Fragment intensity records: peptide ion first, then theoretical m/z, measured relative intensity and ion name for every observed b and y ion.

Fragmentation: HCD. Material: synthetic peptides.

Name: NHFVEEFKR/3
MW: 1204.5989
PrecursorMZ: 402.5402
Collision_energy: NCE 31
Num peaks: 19
152.111 1 y2^2+
175.119 74 y1
225.645 100 y3^2+
252.109 90 b2
290.166 8 y4^2+
303.214 70 y2
354.687 9 y5^2+
399.178 75 b3
404.222 25 y6^2+
450.282 91 y3
477.756 35 y7^2+
498.246 33 b4
546.285 10 y8^2+
579.325 62 y4
627.289 16 b5
708.367 73 y5
756.331 5 b6
807.436 18 y6
954.504 4 y7

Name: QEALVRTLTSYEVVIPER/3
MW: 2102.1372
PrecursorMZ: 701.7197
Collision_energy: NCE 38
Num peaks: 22
175.119 74 y1
258.108 12 b2
329.146 5 b3
401.214 78 y3
442.230 6 b4
514.298 55 y4
541.298 15 b5
550.309 6 b10^2+
613.367 100 y5
696.362 9 b12^2+
712.435 67 y6
798.447 5 b7
831.465 10 y14^2+
841.478 44 y7
888.007 16 y15^2+
923.525 44 y16^2+
988.047 12 y17^2+
1004.541 15 y8
1091.573 18 y9
1099.611 9 b10
1192.621 6 y10
1391.717 11 b12

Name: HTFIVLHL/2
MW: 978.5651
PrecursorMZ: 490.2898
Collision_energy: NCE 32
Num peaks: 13
132.102 4 y1
239.114 47 b2
269.161 100 y2
382.245 18 y3
386.182 12 b3
424.742 18 b7^2+
499.266 25 b4
594.397 5 y5
598.335 45 b5
711.419 37 b6
741.466 13 y6
842.513 10 y7
848.478 2 b7

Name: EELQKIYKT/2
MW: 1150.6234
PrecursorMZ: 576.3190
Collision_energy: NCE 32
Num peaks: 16
120.066 23 y1
248.160 68 y2
259.092 100 b2
372.177 10 b3
411.224 33 y3
447.276 26 y7^2+
500.235 8 b4
511.798 15 y8^2+
516.790 43 b8^2+
524.308 17 y4
628.330 10 b5
652.403 59 y5
741.414 34 b6
780.461 35 y6
893.545 52 y7
904.477 39 b7

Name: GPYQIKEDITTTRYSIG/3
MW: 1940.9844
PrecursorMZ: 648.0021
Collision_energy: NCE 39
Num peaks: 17
155.081 91 b2
189.123 17 y2
318.145 34 b3
446.203 42 b4
466.230 7 b8^2+
559.287 16 b5
595.320 19 y5
692.359 16 y12^2+
696.367 46 y6
752.394 8 b13^2+
797.415 96 y7
898.463 100 y8
931.452 27 b8
1011.547 25 y9
1126.574 17 y10
1255.616 19 y11
1383.711 9 y12

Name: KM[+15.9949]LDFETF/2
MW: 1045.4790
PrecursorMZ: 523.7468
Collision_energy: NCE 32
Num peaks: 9
166.086 100 y1
267.134 54 y2
276.138 5 b2
389.222 7 b3
441.207 3 b7^2+
504.249 22 b4
651.317 30 b5
780.360 37 b6
881.407 13 b7

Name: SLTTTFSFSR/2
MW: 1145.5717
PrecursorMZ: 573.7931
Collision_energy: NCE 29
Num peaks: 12
175.119 3 y1
201.123 52 b2
262.151 5 y2
302.171 14 b3
372.687 2 y6^2+
409.219 10 y3
423.211 3 y7^2+
496.251 31 y4
643.320 51 y5
744.367 67 y6
845.415 64 y7
946.463 100 y8

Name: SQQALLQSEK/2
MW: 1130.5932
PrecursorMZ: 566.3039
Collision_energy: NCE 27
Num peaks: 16
147.113 4 y1
216.098 70 b2
276.155 2 y2
344.156 18 b3
363.187 18 y3
415.194 15 b4
458.759 8 y8^2+
491.246 20 y4
522.788 3 y9^2+
528.278 7 b5
604.330 35 y5
641.362 4 b6
717.414 38 y6
769.420 1 b7
788.451 67 y7
916.510 100 y8

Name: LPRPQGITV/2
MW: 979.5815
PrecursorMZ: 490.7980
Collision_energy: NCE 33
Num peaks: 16
118.086 26 y1
211.144 2 b2
219.134 95 y2
296.682 3 b5^2+
325.193 20 b6^2+
367.245 11 b3
381.735 5 b7^2+
432.259 8 b8^2+
434.256 3 y8^2+
592.357 13 b5
614.351 3 y6
649.378 100 b6
762.462 93 b7
770.452 7 y7
863.510 23 b8
867.505 22 y8

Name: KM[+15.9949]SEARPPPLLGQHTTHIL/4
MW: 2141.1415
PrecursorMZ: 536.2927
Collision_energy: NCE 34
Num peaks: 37
132.102 64 y1
242.150 4 y4^2+
245.186 81 y2
276.138 15 b2
360.179 45 b6^2+
361.203 36 y6^2+
382.245 15 y3
408.705 32 b7^2+
425.233 11 y7^2+
453.743 15 y8^2+
457.232 32 b8^2+
483.293 13 y4
492.212 9 b4
505.758 17 b9^2+
510.285 11 y9^2+
520.277 40 b14^3+
550.986 15 y15^3+
553.959 26 b15^3+
562.300 100 b10^2+
584.340 32 y5
587.642 30 b16^3+
615.354 15 y11^2+
618.842 32 b11^2+
623.011 17 y17^3+
633.328 70 b17^3+
647.353 30 b12^2+
663.880 9 y12^2+
672.023 17 y18^3+
711.382 38 b13^2+
712.406 17 y13^2+
719.350 11 b6
721.399 30 y6
779.912 17 b14^2+
830.435 21 b15^2+
849.458 13 y7
880.959 23 b16^2+
906.479 17 y8

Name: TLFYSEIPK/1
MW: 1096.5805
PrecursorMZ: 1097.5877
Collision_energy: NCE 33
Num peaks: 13
147.113 13 y1
215.139 84 b2
244.166 100 y2
357.250 23 y3
362.207 92 b3
486.292 7 y4
525.271 24 b4
573.324 12 y5
612.303 24 b5
736.388 8 y6
741.345 30 b6
854.429 8 b7
883.456 8 y7

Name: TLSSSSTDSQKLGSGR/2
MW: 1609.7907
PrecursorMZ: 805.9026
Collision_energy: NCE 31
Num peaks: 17
215.139 41 b2
232.140 6 y2
376.194 37 y4
489.278 31 y5
611.805 11 y12^2+
617.373 8 y6
655.321 22 y13^2+
698.837 100 y14^2+
755.379 13 y15^2+
832.464 35 y8
947.490 26 y9
1048.538 24 y10
1135.570 38 y11
1222.602 28 y12
1235.611 7 b12
1309.634 20 y13
1396.666 36 y14